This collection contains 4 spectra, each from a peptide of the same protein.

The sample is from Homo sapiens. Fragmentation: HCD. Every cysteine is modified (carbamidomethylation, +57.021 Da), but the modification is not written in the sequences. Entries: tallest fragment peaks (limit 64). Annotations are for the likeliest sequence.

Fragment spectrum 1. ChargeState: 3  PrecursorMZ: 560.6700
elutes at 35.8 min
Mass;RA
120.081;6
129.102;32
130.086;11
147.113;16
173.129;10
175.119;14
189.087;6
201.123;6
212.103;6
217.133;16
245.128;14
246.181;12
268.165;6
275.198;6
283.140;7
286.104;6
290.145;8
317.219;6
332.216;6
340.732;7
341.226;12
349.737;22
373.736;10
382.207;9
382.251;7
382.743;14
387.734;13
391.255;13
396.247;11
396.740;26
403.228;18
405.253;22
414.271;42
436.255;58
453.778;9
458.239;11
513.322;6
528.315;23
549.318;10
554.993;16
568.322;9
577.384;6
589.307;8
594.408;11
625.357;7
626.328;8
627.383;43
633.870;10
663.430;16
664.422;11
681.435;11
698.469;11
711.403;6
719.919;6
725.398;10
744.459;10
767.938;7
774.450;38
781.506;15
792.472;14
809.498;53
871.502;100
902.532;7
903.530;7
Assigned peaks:
- 147.113: y1 +K
- 246.181: y2 +V
- 317.219: y3 +A
- 414.271: y4 +P
- 528.315: y5 +N
- 627.383: y6 +V
- 774.450: y7 +F
- 387.734: y7^2
- 871.502: y8 +P
- 436.255: y8^2
- 719.919: y13^2
- 594.408: b5
- 681.435: b6 +S
- 341.226: b6^2
- 809.498: b7 +Q
- 405.253: b7^2
- 453.778: b8^2 +P
- 633.870: b11^2 +FVN
- 129.102: y1-H2O
- 130.086: y1-NH3
- 711.403: y13-NH3^2
- 767.938: y14-NH3^2
- 577.384: b5-NH3
- 663.430: b6-H2O
- 332.216: b6-H2O^2
- 792.472: b7-NH3
- 396.247: b7-H2O^2
- 396.740: b7-NH3^2
- 625.357: b11-NH3^2
- 781.506: a7
- 554.993: precursor-NH3^3
- 212.103: internal NP
- 217.133: internal PF-CO
- 245.128: internal PF
- 268.165: internal PAV
- 283.140: internal NPA
- 382.207: internal VNPA
- 458.239: internal PFVN
- 626.328: internal PFVNPA
- 120.081: imm F
Interpretation: KIRPVSQPFVNPAVK
Confidence: confident

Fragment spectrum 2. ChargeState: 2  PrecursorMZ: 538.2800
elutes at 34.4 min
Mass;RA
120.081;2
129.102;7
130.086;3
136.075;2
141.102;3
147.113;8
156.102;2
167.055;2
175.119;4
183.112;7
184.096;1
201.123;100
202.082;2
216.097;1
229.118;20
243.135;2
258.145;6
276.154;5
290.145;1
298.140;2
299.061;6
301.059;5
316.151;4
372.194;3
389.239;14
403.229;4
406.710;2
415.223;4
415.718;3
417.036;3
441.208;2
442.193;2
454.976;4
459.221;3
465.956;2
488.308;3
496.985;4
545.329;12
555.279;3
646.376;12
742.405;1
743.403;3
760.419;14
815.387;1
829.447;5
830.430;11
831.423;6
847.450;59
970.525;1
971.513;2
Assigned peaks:
- 147.113: y1 +K
- 276.154: y2 +E
- 389.239: y3 +L
- 488.308: y4 +V
- 545.329: y5 +G
- 646.376: y6 +T
- 760.419: y7 +N
- 847.450: y8 +S
- 229.118: b2 +DL
- 316.151: b3 +S
- 129.102: y1-H2O
- 130.086: y1-NH3
- 258.145: y2-H2O
- 742.405: y7-H2O
- 829.447: y8-H2O
- 830.430: y8-NH3
- 415.223: y8-H2O^2
- 415.718: y8-NH3^2
- 298.140: b3-H2O
- 201.123: a2
- 202.082: internal SN
- 216.097: internal NT
- 243.135: internal LE
Interpretation: DLSNTGVLEK
Confidence: fairly confident

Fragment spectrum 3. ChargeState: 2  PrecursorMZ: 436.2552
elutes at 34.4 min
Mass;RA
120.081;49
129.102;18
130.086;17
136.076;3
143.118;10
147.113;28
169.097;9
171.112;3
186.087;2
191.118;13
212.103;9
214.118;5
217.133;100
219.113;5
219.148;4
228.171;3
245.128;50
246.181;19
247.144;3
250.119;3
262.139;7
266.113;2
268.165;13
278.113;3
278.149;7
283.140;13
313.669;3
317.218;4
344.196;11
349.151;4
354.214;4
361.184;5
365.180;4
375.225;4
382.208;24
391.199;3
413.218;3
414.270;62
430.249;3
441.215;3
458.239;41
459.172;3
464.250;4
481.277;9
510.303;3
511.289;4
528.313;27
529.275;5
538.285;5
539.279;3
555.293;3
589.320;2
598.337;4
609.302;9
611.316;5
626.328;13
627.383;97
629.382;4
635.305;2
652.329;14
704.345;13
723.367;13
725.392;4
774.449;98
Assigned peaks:
- 147.113: y1 +K
- 246.181: y2 +V
- 317.218: y3 +A
- 414.270: y4 +P
- 528.313: y5 +N
- 627.383: y6 +V
- 774.449: y7 +F
- 245.128: b2 +PF
- 344.196: b3 +V
- 458.239: b4 +N
- 555.293: b5 +P
- 626.328: b6 +A
- 725.392: b7 +V
- 129.102: y1-H2O
- 130.086: y1-NH3
- 228.171: y2-H2O
- 511.289: y5-NH3
- 441.215: b4-NH3
- 609.302: b6-NH3
- 217.133: a2
- 598.337: a6
- 143.118: internal AV-CO
- 169.097: internal PA
- 171.112: internal AV
- 212.103: internal NP
- 214.118: internal VN
- 219.148: internal FV-CO
- 247.144: internal FV
- 268.165: internal PAV
- 283.140: internal NPA
- 361.184: internal FVN
- 382.208: internal VNPA
- 120.081: imm F
Interpretation: PFVNPAVK
Confidence: confident

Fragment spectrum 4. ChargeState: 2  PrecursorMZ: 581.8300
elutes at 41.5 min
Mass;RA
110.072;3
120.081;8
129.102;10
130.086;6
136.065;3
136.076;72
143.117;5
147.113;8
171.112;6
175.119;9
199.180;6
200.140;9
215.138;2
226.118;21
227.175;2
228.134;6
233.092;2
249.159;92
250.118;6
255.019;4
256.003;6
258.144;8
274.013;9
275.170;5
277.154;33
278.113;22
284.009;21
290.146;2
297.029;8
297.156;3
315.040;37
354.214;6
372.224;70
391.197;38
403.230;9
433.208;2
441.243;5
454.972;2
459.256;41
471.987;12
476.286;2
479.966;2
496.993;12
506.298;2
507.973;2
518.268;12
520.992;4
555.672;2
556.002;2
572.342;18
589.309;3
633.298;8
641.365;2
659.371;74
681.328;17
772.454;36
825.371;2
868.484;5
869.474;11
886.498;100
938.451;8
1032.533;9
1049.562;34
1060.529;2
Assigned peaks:
- 147.113: y1 +K
- 275.170: y2 +Q
- 372.224: y3 +P
- 459.256: y4 +S
- 572.342: y5 +L
- 659.371: y6 +S
- 772.454: y7 +L
- 886.498: y8 +N
- 1049.562: y9 +Y
- 277.154: b2 +IY
- 391.197: b3 +N
- 129.102: y1-H2O
- 130.086: y1-NH3
- 258.144: y2-NH3
- 354.214: y3-H2O
- 441.243: y4-H2O
- 641.365: y6-H2O
- 868.484: y8-H2O
- 869.474: y8-NH3
- 1032.533: y9-NH3
- 249.159: a2
- 200.140: internal NL-CO
- 226.118: internal PQ
- 228.134: internal NL
- 250.118: internal YN-CO
- 278.113: internal YN
- 136.076: imm Y
Interpretation: IYNLSLSPQK
Confidence: fairly confident

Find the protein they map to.
Uncharacterized protein C1orf87 (C1orf87, Q8N0U7).

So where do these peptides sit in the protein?
KIRPVSQPFVNPAVK (451-465), PFVNPAVK (458-465), DLSNTGVLEK (489-498), IYNLSLSPQK (511-520).

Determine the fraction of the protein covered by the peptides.
Covered residues: 35/546 (6%).